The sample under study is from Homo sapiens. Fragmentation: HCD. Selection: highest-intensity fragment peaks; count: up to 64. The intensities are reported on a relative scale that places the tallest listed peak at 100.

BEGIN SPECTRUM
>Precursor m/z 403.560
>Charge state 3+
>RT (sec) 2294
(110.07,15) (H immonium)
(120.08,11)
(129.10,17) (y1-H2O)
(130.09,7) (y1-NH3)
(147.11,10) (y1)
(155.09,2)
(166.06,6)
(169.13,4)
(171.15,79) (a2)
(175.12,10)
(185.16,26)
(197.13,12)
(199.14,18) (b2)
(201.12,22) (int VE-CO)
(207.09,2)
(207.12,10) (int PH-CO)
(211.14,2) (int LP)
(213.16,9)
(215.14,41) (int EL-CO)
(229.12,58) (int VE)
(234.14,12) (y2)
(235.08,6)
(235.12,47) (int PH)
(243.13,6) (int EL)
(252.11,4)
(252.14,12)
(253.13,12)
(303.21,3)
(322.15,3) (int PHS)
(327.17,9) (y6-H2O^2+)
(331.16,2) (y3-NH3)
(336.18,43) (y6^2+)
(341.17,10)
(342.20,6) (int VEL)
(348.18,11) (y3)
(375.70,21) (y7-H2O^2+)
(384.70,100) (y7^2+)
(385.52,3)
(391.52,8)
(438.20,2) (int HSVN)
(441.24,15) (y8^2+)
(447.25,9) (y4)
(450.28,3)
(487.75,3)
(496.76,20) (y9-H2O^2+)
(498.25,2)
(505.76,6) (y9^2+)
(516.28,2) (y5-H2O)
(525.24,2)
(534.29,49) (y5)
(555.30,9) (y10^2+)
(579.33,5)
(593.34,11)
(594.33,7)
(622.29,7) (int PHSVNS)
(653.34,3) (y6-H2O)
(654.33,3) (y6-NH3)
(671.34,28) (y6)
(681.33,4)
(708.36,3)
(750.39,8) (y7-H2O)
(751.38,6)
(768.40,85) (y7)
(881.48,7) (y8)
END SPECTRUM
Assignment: VVELPHSVNSK
Reliability: confident
Elemental formula: C53H89N15O17
Monoisotopic mass: 1207.6561 Da
Share of listed intensity explained: 81%
Bond coverage: 10 of 10
Source protein: Prostaglandin reductase 3 (PTGR3, Q8N4Q0)
Residues: 366-376
Observed mass: 1207.658 Da